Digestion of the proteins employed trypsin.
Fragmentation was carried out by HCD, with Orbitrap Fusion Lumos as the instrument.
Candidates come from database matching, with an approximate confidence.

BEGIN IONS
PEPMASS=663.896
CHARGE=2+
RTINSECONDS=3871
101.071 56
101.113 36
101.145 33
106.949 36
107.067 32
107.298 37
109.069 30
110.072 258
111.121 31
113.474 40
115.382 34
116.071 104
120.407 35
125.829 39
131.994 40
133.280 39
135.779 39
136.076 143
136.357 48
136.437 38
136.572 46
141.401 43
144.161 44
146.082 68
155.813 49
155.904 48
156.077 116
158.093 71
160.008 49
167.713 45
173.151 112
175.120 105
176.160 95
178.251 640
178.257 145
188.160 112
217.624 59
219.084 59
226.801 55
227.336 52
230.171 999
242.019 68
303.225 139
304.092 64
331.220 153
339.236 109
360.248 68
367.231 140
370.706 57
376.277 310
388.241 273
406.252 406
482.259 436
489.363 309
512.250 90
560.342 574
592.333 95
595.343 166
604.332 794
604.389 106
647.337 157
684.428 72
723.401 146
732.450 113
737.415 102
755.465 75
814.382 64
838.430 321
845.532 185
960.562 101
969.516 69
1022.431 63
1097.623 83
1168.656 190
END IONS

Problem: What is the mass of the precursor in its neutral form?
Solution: M = (m/z − 1.00728) × 2 = 1325.777 Da.

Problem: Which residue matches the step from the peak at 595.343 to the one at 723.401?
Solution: A residue mass of 128.059, that of glutamine (Q), matches the observed gap of 128.058.

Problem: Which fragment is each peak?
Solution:
376.28  y1
489.36  y2
604.39  y3
732.45  y4
845.53  y5
960.56  y6
367.23  b1
482.26  b2
595.34  b3
723.40  b4
838.43  b5
339.24  a1
101.07  imm. Q
110.07  imm. H
230.17  tag ion

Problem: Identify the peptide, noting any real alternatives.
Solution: (+229.16)-HDIQDLK(+229.16) (85%) or (+229.16)-HDLQDLK(+229.16) (10%)

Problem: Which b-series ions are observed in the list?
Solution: b1, b2, b3, b4 and b5.

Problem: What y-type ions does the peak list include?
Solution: y1, y2, y3, y4, y5 and y6.